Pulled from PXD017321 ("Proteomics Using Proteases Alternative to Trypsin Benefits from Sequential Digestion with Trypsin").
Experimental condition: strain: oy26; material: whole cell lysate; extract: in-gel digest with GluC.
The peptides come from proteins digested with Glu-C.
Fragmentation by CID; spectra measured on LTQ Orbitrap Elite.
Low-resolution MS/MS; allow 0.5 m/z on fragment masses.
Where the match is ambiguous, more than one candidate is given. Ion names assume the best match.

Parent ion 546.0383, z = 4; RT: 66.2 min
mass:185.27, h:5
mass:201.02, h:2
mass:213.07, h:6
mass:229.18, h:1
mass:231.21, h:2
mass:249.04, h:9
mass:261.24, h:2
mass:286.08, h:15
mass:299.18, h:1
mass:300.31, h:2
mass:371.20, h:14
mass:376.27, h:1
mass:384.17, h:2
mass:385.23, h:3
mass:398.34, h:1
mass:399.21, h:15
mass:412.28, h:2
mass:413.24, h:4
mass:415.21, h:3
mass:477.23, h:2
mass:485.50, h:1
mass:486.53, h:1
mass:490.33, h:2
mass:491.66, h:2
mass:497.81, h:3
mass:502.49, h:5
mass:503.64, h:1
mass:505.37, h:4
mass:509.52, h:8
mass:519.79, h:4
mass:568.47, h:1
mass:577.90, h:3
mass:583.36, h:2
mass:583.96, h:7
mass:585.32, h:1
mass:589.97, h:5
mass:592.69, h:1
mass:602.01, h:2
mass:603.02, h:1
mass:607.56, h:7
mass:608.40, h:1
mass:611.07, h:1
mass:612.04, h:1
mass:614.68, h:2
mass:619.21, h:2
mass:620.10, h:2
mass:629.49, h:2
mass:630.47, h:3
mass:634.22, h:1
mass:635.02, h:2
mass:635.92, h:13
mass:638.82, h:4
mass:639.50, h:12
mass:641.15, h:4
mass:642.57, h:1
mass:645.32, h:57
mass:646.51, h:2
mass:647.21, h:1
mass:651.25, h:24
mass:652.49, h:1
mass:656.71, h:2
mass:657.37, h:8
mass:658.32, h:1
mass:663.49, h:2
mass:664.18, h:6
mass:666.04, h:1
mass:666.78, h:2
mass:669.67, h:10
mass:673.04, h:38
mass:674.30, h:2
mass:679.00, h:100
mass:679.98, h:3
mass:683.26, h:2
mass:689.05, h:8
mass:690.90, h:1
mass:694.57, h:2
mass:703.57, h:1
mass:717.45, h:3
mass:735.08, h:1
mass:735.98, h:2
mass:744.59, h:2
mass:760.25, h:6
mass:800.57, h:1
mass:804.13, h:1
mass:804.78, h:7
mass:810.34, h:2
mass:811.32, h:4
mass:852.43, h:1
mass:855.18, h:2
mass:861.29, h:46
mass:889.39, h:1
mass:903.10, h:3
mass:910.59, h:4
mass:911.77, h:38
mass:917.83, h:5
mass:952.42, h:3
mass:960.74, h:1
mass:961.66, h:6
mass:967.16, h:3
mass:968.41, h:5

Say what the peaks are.
y(2) +TE at 249.04 | b(2) +VL at 213.07 | b(3) +S at 300.31 | b(4) +D at 415.21 | b(8) at 952.42 | b(11)++ +KLY at 679.00 | b(15)++ at 910.59 | b(16)++ +I at 967.16 | b(16)+++ at 645.32 | y(16)-H2O+++ at 651.25 | y(17)-H2O+++ or y(17)-NH3+++ at 689.05

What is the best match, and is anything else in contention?
VLSDPQRRKLYDQYGITE (99%)

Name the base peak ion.
m/z 679.00 is due to b(11)++, that is, the first 11 residues (VLSDPQRRKLY), charge 2+.

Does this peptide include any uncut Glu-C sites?
None.

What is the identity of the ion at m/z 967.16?
Identity of m/z 967.16: b(16)++ - the first 16 residues (VLSDPQRRKLYDQYGI), charge 2+.

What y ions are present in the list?
y2.